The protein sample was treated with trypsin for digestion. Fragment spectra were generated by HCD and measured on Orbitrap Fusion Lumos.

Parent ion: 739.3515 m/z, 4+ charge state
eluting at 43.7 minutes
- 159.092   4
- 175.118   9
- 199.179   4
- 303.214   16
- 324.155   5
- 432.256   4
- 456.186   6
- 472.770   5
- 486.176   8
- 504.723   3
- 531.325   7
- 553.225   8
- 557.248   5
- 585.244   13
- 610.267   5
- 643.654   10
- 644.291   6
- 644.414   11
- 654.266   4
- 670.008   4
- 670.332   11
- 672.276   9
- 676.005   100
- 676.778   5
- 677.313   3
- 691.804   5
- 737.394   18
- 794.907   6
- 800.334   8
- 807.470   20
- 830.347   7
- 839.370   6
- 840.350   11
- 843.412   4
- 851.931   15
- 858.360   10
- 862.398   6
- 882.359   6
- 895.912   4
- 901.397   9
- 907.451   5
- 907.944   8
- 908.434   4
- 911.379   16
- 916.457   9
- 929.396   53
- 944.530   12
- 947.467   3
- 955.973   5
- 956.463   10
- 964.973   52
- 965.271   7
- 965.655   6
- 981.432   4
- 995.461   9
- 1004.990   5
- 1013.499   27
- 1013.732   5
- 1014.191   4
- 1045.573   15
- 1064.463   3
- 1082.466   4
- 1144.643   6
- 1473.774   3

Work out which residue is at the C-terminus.
R (arginine).

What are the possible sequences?
TSC(cam)HVSWAPPENDGGSQVTHYIVEKR
Posterior probability: 0.99

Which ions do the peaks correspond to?
y18^3 676.005; b8 929.396; y17^2 964.973; y18^2 1013.499; y6 807.470; y13^2 737.394; b8-18 911.379; y2 303.214; y15^2 851.931; y8 1045.573; b5 585.244; y7 944.530; y5 644.414; b7-18 840.350; b7 858.360; y17-17^2 956.463; y17^3 643.654; a8 901.397; y1 175.118; b6 672.276; y16^2 916.457; int(PPEND) 553.225; b4 486.176; y16-17^2 907.944; y4 531.325; y14^2 794.907; y9 1144.643; int(PPE) 324.155; y16-18^2 907.451; y17-18^2 955.973; y18-17^2 1004.990; y7^2 472.770; a5 557.248; y15-17^2 843.412; y3 432.256; b6-18 654.266; immonium W 159.092; y13 1473.774; b9-18^2 504.723

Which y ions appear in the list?
y1, y2, y3, y4, y5, y6, y7, y8, y9, y13, y14, y15, y16, y17 and y18.